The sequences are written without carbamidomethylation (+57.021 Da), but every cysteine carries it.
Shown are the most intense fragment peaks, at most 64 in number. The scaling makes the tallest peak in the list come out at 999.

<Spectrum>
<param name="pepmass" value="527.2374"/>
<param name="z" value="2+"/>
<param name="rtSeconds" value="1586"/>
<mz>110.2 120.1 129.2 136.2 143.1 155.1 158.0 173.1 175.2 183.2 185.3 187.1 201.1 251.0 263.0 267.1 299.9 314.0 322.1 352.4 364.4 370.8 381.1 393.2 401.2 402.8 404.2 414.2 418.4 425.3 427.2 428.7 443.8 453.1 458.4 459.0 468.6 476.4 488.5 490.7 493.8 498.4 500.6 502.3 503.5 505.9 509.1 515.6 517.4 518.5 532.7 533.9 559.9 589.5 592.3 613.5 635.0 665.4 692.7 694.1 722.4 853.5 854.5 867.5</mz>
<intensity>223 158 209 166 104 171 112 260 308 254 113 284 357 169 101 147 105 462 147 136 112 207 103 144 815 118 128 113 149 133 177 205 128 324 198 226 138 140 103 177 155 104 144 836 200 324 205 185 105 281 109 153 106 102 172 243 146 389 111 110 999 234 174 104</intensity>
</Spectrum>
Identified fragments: y6 (722.4), y4 (502.3), y3 (401.2), y5 (665.4), b2 (201.1), y1 (175.2), p-H2O(2+) (518.5), a2 (173.1), b2-H2O (183.2), y7 (853.5), y7(2+) (427.2), imm Y (136.2)
Candidate peptides:
- EAMGYTPER - secure
Precursor mass error: +0.5 ppm; Share of listed intensity explained: 38%; Cleavages seen: 6 of 8; Protein: Ferrochelatase (hemH, A0AAX3WL88); Measured neutral mass: 1052.460 Da; Residues whose order the peaks leave open: E1-A2, P7-E8

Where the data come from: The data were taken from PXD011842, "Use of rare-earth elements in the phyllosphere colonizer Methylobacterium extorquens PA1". Derived from Methylorubrum extorquens PA1. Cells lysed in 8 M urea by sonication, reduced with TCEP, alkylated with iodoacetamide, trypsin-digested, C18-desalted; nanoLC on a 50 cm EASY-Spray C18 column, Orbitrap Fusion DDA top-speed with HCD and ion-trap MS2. Sample details: strain: PA1; material: bacterial cells; setting: in planta (Arabidopsis thaliana phyllosphere). Proteins were subjected to digestion with trypsin. Fragment spectra were generated by HCD and measured on Orbitrap Fusion. Fragment masses are of low resolution, good to about 0.5 m/z.